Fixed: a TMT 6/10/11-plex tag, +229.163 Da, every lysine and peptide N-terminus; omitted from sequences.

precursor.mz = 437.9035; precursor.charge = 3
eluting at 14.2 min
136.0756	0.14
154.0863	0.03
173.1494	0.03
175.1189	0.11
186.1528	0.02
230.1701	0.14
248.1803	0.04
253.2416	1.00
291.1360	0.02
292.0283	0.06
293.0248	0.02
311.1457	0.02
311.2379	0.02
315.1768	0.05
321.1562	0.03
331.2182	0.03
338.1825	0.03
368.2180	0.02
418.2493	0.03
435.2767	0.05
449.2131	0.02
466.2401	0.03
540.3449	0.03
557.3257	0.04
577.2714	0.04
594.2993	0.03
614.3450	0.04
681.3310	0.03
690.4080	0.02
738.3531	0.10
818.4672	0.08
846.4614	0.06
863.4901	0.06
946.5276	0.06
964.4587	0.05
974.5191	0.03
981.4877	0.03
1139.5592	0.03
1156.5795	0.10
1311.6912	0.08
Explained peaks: y1 (175.1189), y2 (338.1825), y3 (466.2401), y4 (594.2993), y5 (681.3310), y6 (738.3531), y8 (981.4877), b1 (331.2182), b2 (418.2493), b6 (846.4614), b7 (974.5191), y2-NH3 (321.1562), y3-NH3 (449.2131), y4-NH3 (577.2714), y8-NH3 (964.4587), b3-NH3 (557.3257), b4-NH3 (614.3450), a6 (818.4672), a7 (946.5276), precursor (1311.6912), immonium Y (136.0756), tag ion (230.1701)
Proposed peptide: TSRGSQQYR (prob. 99%)
Modified residues: only the fixed ones
Formula: C51[13C]4H91N18[15N]O18
Theoretical neutral mass: 1310.6894 Da
Intensity explained: 43%
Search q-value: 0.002
Cleavage: one end was not made by the enzyme

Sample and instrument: Organism(s): Homo sapiens. Experimental condition: material: colon tissue (tumor and matched normal adjacent tissue); clinical group: colorectal cancer patient; extract: MHC class I immunoprecipitation (W6/32); tmt channels: normal adjacent tissue (126) and tumor (127N). The digest was prepared with trypsin. Spectra were acquired on Orbitrap Exploris 480.